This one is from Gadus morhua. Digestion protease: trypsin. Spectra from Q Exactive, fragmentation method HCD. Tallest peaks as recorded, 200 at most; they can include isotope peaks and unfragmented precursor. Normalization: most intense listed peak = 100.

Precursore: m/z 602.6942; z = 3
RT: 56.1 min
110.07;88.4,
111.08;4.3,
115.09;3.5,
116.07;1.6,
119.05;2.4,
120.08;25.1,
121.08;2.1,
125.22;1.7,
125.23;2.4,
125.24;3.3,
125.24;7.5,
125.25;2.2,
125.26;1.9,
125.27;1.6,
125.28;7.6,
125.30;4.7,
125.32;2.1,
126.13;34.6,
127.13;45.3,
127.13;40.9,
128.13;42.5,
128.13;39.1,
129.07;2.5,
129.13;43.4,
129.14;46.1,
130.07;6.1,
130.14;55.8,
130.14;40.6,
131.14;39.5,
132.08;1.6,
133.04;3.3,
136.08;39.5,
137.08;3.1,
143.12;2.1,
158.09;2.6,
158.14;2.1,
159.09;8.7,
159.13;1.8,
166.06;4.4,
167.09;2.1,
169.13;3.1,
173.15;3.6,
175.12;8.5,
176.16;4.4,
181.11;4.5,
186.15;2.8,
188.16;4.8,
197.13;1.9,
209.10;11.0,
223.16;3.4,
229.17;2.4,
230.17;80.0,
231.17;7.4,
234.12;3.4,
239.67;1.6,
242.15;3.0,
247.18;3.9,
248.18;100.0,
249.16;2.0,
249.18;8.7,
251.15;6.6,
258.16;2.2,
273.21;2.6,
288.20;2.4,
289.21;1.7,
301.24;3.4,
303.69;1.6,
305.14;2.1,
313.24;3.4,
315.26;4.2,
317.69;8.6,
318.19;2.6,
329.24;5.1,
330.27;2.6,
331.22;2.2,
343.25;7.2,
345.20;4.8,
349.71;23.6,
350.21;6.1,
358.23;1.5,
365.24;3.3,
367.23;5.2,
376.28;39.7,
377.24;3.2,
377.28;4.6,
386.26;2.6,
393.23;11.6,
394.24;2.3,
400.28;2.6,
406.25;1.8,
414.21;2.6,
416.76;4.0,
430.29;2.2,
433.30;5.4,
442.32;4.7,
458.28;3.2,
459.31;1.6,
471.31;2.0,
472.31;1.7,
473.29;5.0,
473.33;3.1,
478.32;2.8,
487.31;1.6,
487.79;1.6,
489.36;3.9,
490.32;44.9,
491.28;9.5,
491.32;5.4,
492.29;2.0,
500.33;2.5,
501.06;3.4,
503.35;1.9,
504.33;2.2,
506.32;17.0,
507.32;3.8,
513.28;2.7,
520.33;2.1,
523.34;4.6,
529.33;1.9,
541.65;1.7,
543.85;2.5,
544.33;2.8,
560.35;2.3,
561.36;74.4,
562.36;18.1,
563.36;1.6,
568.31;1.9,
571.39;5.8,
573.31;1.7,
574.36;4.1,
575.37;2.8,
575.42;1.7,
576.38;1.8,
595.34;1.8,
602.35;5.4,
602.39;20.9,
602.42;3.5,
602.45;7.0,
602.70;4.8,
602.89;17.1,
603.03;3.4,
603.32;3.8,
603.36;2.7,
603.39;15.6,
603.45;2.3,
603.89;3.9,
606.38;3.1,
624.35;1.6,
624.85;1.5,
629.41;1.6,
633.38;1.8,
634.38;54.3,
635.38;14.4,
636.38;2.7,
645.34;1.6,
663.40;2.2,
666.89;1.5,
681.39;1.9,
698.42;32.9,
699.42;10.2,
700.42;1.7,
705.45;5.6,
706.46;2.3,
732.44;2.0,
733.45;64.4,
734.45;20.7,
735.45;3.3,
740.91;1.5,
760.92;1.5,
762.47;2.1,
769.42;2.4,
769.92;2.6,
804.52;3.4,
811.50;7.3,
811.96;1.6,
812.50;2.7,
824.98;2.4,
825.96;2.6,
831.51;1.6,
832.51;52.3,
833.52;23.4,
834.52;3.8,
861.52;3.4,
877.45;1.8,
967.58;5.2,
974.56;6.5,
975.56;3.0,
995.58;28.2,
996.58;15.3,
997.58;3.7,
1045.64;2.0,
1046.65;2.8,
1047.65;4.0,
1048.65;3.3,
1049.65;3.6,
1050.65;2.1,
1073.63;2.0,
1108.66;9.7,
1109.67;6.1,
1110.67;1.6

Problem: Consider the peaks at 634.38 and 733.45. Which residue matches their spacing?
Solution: The residue matching the gap of 99.07 is valine (V), residue mass 99.07.

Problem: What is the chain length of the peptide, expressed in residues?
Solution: Residues: 11.

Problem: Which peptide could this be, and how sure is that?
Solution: [TMT6plex]-YIQVVYLHANK[TMT6plex] (99%)

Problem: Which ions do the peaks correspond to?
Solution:
mz,ion
110.07,immonium H
230.17,tag ion
561.36,y3
733.45,b4
130.14,tag reporter
634.38,b3
832.51,b5
129.14,tag reporter
127.13,tag reporter
490.32,y2
129.13,tag reporter
128.13,tag reporter
127.13,tag reporter
130.14,tag reporter
376.28,y1
136.08,immonium Y
131.14,tag reporter
128.13,tag reporter
126.13,tag reporter
698.42,y4
995.58,b6
349.71,y4++
833.52,b5 M+1
734.45,b4 M+1
562.36,y3 M+1
506.32,b2
996.58,b6 M+1
635.38,b3 M+1
393.23,b1
209.10,int HA
699.42,y4 M+1
1108.66,b7
231.17,tag ion M+1
811.50,y5
251.15,int LH
974.56,y6
1109.67,b7 M+1
350.21,y4++ M+1
705.45,a4
491.32,y2 M+1
967.58,a6
473.29,y2-NH3
602.70,prec+++
377.28,y1 M+1
181.11,int HA-CO
111.08,immonium H M+1
834.52,b5 M+2
507.32,b2 M+1
997.58,b6 M+2
603.03,prec+++ M+1
223.16,int LH-CO
804.52,a5
365.24,a1
735.45,b4 M+2
606.38,a3
137.08,immonium Y M+1
242.15,int IQ
975.56,y6 M+1
478.32,a2
544.33,y3-NH3
513.28,int VYLH
812.50,y5 M+1
636.38,b3 M+2
603.36,prec+++ M+2
414.21,int YLH
394.24,b1 M+1
706.46,a4 M+1
1073.63,y7
681.39,y4-NH3
406.25,y5++
700.42,y4 M+2
472.31,y2-H2O
1110.67,b7 M+2
563.36,y3 M+2
487.79,y6++

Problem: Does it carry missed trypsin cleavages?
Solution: None present.

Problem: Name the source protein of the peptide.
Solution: Decorin (DCN, A0A8C4ZF74), residues 369 to 379.

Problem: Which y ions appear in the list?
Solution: y1, y2, y3, y4, y5, y6 and y7.